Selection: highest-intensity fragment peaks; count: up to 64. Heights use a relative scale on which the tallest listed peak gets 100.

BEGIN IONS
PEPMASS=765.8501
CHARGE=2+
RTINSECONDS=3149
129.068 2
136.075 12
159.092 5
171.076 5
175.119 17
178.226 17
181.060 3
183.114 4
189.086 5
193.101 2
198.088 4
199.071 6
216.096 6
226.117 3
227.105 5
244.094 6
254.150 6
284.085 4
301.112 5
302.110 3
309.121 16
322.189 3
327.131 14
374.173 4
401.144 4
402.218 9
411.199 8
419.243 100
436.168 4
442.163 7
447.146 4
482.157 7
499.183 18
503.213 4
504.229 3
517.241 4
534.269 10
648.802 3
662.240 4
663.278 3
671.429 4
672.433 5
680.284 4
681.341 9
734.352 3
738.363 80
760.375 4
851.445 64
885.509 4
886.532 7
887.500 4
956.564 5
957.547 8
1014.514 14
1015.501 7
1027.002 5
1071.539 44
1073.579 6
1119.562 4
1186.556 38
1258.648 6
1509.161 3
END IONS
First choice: ESQDGYLGFDPFR, 99%
Mods: none; Precursor error: +4.6 ppm; Share of listed intensity explained: 69%; Bonds covered: 10 of 12; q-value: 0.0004; Protein: Uncharacterized protein (I4F81_008211, A0ACC3C5V3); Stretches of unproven order: E1-Q3
Peak annotations:
y1: 175.119
y2: 322.189
y3: 419.243
y4: 534.269
y5: 681.341
y6: 738.363
y7: 851.445
y8: 1014.514
y9: 1071.539
y10: 1186.556
y3-17: 402.218
y4-17: 517.241
y11-18^2: 648.802
b2-18: 199.071
b3-18: 327.131
b4-18: 442.163
b5-18: 499.183
b6-18: 662.240
a2: 189.086
QD internal: 244.094
immonium Y: 136.075

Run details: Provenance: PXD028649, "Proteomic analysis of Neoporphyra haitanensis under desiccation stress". The material is from Pyropia haitanensis. The sample: material: thalli; treatment: hydrated (control). Digestion: trypsin. Mass spectrometer: Orbitrap Fusion Lumos. Fragmentation method: HCD.